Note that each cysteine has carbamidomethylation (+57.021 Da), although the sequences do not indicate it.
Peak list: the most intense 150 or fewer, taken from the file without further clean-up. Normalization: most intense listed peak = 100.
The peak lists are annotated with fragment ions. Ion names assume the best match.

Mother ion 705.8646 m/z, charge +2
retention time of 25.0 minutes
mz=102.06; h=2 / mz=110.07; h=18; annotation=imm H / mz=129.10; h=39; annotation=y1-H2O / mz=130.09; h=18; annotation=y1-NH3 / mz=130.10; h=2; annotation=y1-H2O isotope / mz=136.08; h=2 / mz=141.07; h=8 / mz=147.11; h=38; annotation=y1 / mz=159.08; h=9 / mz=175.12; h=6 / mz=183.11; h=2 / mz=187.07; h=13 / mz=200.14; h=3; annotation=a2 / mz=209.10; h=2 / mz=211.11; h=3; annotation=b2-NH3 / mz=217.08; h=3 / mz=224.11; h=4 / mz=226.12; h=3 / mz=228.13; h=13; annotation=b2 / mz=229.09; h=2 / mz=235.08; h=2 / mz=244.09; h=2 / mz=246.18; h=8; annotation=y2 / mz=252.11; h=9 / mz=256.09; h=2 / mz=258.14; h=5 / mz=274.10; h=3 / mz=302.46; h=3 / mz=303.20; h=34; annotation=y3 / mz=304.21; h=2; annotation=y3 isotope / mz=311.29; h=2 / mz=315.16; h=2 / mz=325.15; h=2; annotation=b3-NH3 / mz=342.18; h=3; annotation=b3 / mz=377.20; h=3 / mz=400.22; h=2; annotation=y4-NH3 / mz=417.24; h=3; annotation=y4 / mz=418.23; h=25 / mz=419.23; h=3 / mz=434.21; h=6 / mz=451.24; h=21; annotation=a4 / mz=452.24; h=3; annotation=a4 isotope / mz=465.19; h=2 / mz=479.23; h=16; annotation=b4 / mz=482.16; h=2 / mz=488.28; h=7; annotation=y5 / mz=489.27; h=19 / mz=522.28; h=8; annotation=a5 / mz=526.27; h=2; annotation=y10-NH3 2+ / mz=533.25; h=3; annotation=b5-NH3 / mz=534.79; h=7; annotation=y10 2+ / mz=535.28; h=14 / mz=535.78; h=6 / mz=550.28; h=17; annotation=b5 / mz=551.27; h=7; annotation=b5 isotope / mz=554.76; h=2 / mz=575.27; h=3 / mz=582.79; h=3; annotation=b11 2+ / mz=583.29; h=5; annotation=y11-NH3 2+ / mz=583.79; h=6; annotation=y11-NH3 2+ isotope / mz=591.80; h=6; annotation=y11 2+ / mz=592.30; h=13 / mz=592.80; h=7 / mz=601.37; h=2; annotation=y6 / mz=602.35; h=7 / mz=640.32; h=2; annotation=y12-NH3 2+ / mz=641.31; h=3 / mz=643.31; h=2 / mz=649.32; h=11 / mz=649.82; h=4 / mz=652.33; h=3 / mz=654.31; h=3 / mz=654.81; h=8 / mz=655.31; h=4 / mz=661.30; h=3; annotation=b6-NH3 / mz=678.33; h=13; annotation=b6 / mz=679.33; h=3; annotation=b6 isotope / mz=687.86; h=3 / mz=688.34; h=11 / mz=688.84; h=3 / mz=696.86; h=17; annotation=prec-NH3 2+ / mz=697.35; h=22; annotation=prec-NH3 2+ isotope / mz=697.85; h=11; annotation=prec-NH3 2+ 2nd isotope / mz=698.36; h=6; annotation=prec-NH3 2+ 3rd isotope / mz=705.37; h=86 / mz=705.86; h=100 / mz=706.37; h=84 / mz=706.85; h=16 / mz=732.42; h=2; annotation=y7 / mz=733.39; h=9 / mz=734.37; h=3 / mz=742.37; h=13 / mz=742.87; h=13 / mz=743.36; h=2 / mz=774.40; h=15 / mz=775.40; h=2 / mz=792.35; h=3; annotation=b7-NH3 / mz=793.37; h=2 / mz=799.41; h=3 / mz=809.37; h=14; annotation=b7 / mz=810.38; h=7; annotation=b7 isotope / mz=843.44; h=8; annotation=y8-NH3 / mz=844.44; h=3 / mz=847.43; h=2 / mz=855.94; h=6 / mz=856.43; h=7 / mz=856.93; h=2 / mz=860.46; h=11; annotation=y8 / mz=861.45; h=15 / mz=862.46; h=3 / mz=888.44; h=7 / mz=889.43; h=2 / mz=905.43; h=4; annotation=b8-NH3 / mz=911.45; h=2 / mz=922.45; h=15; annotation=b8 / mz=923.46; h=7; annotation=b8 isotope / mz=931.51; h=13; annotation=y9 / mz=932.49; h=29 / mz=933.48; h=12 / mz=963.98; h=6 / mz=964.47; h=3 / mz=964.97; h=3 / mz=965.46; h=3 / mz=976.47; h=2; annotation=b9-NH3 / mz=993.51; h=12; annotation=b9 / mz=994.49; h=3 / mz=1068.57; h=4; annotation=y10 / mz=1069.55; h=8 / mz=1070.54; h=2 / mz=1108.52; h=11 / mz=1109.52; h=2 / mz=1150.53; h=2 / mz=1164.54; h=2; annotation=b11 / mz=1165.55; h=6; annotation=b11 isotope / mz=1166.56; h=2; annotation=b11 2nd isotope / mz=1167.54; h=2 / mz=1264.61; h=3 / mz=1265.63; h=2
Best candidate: LNNHAQMIANGVK with an M+1 precursor
Certainty: probable, 90%
Matched intensity: 40%; Cleavages seen: 11 of 12; Neutral mass: 1409.715 Da (M+1 peak); Residues the ladder does not order: L1-N2

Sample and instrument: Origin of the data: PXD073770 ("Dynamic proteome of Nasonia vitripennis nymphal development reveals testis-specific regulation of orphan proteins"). The analysed material came from Nasonia vitripennis. Cleaved with trypsin. Spectrometer: Q Exactive HF.